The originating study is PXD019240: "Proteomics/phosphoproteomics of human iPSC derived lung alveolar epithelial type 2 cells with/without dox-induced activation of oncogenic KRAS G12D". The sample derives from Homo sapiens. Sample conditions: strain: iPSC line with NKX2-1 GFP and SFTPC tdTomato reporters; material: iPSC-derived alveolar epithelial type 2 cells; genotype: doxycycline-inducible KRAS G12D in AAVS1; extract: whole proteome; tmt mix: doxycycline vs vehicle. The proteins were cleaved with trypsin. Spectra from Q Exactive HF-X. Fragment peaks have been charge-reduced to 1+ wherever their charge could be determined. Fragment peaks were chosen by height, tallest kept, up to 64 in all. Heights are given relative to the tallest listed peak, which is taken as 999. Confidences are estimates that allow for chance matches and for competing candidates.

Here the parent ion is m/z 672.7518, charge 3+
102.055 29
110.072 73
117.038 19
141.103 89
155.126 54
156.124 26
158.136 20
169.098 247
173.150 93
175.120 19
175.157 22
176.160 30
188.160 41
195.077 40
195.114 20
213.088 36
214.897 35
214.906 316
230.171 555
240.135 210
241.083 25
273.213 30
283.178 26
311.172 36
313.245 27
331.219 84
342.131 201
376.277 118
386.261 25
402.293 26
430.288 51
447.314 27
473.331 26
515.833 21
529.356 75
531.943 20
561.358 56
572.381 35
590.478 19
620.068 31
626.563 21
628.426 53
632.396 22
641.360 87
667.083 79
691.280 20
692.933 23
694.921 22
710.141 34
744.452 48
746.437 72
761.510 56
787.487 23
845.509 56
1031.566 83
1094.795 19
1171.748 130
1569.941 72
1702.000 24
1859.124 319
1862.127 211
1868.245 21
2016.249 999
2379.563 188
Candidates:
- [TMT6plex]-TVVVK[TMT6plex]GEVNANAK[TMT6plex] - 99%
Modifications: a TMT 6/10/11-plex tag on the N-terminus, a TMT 6/10/11-plex tag on K5 and a TMT 6/10/11-plex tag on K13
Elemental formula: C81[13C]12H161N20[15N]3O25
Theoretical neutral mass: 2015.2348 Da
Intensity explained: 48%
Bond coverage: 11 of 12
Organism: Homo sapiens
Residues whose order the peaks leave open: G6-E7
Fragment assignments: 102.06 -> immonium E, 230.17 -> intact tag, 331.22 -> b1, 376.28 -> y1, 402.29 -> a2, 430.29 -> b2, 447.31 -> y2, 529.36 -> b3, 561.36 -> y3, 628.43 -> b4, 632.40 -> y4, 667.08 -> prec-NH3^3, 692.93 -> b9^2, 694.92 -> y9^2, 744.45 -> y10^2, 746.44 -> y5, 845.51 -> y6, 1031.57 -> y8, 1171.75 -> b7, 1569.94 -> b11, 2016.25 -> prec